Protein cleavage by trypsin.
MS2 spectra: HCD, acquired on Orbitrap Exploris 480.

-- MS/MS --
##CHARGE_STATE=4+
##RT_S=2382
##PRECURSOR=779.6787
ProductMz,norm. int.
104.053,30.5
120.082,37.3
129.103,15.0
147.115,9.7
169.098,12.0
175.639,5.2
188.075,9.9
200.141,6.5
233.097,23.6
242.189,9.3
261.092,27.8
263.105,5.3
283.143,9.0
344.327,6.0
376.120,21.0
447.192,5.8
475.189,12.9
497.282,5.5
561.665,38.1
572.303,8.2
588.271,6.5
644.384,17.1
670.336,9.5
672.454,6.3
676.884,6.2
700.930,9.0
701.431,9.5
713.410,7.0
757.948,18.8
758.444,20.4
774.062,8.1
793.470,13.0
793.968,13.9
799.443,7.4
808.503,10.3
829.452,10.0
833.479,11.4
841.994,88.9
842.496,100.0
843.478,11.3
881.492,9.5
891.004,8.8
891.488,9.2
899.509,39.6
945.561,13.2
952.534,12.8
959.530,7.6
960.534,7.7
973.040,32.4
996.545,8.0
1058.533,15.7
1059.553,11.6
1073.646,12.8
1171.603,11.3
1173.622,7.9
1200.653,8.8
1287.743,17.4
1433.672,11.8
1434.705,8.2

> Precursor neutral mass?
Mass (neutral) 3114.686 Da, computed as (m/z − 1.00728) × 4.

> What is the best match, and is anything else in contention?
MEDVLKIDNLFDPANITLQHHVLQALK (prob. 99%)

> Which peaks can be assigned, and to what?
104.053 imm. M; 120.082 imm. F; 129.103 y1-H2O; 147.115 y1; 169.098 int(PA); 233.097 a2; 242.189 y2-H2O; 261.092 b2; 263.105 int(FD); 283.143 int(PAN); 376.120 b3; 447.192 a4; 475.189 b4; 561.665 y15³⁺; 588.271 b5; 644.384 y11²⁺; 700.930 y12²⁺; 701.431 y12²⁺ M+1; 757.948 y13²⁺; 758.444 y13²⁺ M+1; 793.470 y14²⁺; 793.968 y14²⁺ M+1; 808.503 y7; 829.452 b7; 833.479 y15-NH3²⁺; 841.994 y15²⁺; 842.496 y15²⁺ M+1; 843.478 y22³⁺; 891.004 y16-NH3²⁺; 899.509 y16²⁺; 945.561 y8; 952.534 y25³⁺; 973.040 y17²⁺; 1058.533 b9; 1073.646 y9; 1171.603 b10; 1200.653 y21²⁺; 1287.743 y11

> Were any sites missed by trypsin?
1, on the C-terminal side of K6.

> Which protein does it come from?
Protein translocase subunit SecA (secA, A0A4P6HRF0, Solidesulfovibrio carbinolicus), residues 271 to 297.

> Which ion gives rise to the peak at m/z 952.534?
m/z 952.534: y25³⁺, the last 25 residues (DVLKIDNLFDPANITLQHHVLQALK), charge 3+.

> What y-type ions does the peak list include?
y1, y7, y8, y9, y11, y12, y13, y14, y15, y16, y17, y21, y22 and y25.